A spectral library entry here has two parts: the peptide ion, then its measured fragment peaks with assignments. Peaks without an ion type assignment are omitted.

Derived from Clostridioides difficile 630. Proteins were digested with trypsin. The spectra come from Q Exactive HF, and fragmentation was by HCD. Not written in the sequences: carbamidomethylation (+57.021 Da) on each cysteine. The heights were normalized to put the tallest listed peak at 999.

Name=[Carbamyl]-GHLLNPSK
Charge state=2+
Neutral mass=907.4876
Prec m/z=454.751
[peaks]
mz 110.072 intens 784 <imm(H)>
mz 129.102 intens 930 <y1-H2O+>
mz 130.086 intens 470 <y1-NH3+>
mz 147.113 intens 652 <y1+>
mz 210.099 intens 260 <a2+>
mz 234.146 intens 228 <y2+>
mz 238.094 intens 999 <b2+>
mz 313.187 intens 131 <y3-H2O+>
mz 323.184 intens 130 <a3+>
mz 331.198 intens 779 <y3+>
mz 351.178 intens 605 <b3+>
mz 404.739 intens 146 <y7++>
mz 445.243 intens 199 <y4+>
mz 464.262 intens 253 <b4+>
mz 558.323 intens 309 <y5+>
mz 578.305 intens 560 <b5+>
mz 671.409 intens 345 <y6+>
END
Estimated confidence: 90%